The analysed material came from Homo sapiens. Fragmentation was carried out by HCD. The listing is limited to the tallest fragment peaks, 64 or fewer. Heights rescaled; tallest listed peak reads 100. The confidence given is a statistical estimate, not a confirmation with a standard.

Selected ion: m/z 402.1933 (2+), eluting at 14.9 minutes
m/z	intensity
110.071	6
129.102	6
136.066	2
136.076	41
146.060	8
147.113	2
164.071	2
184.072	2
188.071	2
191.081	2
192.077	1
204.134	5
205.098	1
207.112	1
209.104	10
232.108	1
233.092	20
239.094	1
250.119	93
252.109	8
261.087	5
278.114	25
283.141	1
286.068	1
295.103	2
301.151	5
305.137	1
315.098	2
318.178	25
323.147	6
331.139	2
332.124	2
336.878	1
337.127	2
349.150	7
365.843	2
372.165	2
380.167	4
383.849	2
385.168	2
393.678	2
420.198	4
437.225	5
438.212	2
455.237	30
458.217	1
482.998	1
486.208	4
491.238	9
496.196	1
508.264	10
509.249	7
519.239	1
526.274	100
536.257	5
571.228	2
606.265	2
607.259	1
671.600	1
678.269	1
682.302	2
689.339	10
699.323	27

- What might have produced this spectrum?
  NYAHNGK (0.99)

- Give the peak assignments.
    110.071 imm(H)
  129.102 y1-18
  136.076 imm(Y)
  147.113 y1
  204.134 y2
  209.104 AH internal
  250.119 a2
  252.109 HN internal
  261.087 b2-17
  278.114 b2
  301.151 y3-17
  318.178 y3
  323.147 AHN internal
  331.139 b3-18
  332.124 b3-17
  349.150 b3
  372.165 YAH internal
  380.167 AHNG internal
  393.678 parent-17^2
  437.225 y4-18
  438.212 y4-17
  455.237 y4
  458.217 a4
  486.208 b4
  509.249 y5-17
  526.274 y5
  689.339 y6

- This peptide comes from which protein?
  Beta,beta-carotene 15,15'-dioxygenase (BCO1, Q9HAY6), residues 410 to 416.

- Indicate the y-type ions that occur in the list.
  y1, y2, y3, y4, y5 and y6.

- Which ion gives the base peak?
  Peak at m/z 526.274, assigned y5: the last 5 residues (AHNGK), charge 1+.

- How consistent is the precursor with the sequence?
  The m/z calculates to 402.1934, so the error is -0.2 ppm.